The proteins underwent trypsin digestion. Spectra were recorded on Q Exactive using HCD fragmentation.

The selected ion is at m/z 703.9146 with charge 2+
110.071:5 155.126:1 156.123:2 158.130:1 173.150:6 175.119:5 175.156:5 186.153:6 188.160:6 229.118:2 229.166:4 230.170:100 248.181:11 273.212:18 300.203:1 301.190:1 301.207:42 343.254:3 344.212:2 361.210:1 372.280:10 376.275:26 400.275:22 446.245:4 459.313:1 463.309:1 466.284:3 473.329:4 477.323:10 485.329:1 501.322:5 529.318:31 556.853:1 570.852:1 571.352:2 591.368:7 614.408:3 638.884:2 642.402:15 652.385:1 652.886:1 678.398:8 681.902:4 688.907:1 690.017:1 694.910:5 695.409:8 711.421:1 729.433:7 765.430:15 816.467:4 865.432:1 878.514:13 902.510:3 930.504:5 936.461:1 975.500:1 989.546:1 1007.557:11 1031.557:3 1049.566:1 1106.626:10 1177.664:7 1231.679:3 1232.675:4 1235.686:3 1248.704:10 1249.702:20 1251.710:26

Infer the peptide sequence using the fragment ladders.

Precursor record: m/z 703.9146 | charge 2+ | neutral mass 1405.815 Da.

The y ions, taken from the C-terminus, build up from water plus a proton (19.018):
y1 376.275: +357.257 = K(+229.16)
y2 477.323: +101.048 = T
y3 591.368: +114.045 = N
y4 678.398: +87.030 = S
y5 765.430: +87.032 = S
y6 878.514: +113.084 = L/I
y7 1007.557: +129.043 = E
y8 1106.626: +99.069 = V
Last y ion to MH+: 300.20 = A with the terminal +229.16

Reading the b ions from the N-terminus, with a proton (1.007) as the start:
b1 301.207: +300.200 = A with the terminal +229.16
b2 400.275: +99.068 = V
b3 529.318: +129.043 = E
b4 642.402: +113.084 = L/I
b5 729.433: +87.031 = S
b6 816.467: +87.034 = S
b7 930.504: +114.037 = N
b8 1031.557: +101.053 = T
MH+ less water exceeds the last b ion by 357.25, corresponding to K(+229.16)

The sequence assigned to this spectrum is [TMT6plex]-AVELSSNTK[TMT6plex], and its computed mass is 1405.818 Da. Caveat: nothing in these steps tells L from I.

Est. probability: 99%
Peaks accounted for: {"229.118": "int VE", "230.170": "tag ion", "273.212": "a1", "301.207": "b1", "372.280": "a2", "376.275": "y1", "400.275": "b2", "459.313": "y2-H2O", "477.323": "y2", "501.322": "a3", "529.318": "b3", "591.368": "y3", "614.408": "a4", "642.402": "b4", "678.398": "y4", "694.910": "parent-H2O++", "695.409": "parent-NH3++", "711.421": "b5-H2O", "729.433": "b5", "765.430": "y5", "816.467": "b6", "878.514": "y6", "902.510": "a7", "930.504": "b7", "989.546": "y7-H2O", "1007.557": "y7", "1031.557": "b8", "1106.626": "y8"}